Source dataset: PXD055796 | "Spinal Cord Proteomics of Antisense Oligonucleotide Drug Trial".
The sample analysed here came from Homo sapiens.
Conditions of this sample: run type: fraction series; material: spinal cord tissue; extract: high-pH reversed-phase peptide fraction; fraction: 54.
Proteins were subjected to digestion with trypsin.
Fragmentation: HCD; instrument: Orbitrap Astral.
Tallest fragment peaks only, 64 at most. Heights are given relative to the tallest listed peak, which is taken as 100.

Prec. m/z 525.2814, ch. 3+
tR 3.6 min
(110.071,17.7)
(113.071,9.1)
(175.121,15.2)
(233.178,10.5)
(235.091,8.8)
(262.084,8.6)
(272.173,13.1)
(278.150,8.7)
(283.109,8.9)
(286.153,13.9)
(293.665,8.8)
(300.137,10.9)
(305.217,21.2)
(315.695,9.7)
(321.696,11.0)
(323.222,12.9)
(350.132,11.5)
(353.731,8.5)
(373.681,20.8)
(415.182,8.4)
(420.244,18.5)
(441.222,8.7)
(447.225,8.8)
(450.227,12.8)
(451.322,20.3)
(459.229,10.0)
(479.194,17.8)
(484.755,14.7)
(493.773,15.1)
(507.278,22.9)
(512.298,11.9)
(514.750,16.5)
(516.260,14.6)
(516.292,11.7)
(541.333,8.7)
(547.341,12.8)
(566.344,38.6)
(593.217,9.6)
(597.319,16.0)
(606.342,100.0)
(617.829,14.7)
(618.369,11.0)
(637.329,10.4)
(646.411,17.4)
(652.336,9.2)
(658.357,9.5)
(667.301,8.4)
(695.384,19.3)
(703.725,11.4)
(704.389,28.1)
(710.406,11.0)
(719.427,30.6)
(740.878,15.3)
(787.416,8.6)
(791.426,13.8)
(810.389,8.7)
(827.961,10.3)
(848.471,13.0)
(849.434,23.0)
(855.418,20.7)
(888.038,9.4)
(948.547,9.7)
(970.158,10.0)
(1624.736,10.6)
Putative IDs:
1) [+304.2071]-DSVIC[+57.0215]EDK[+304.2071] (0.99)
Modified residues: a TMTpro tag on the N-terminus, carbamidomethylation on C5 and a TMTpro tag on K8
Molecular formula: C54[13C]14H114N12[15N]4O23S
Precursor error: -5.8 ppm
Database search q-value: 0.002
Protein: Dystonin (DST, Q03001)
Position in protein: 396-403
Taxon: Homo sapiens
Observed mass: 1572.822 Da
Assignments:
  451.322 y1
  566.344 y2
  695.384 y3
  855.418 y4
  484.755 y5++
  420.244 b1
  507.278 b2
  606.342 b3
  719.427 b4
  305.217 whole tag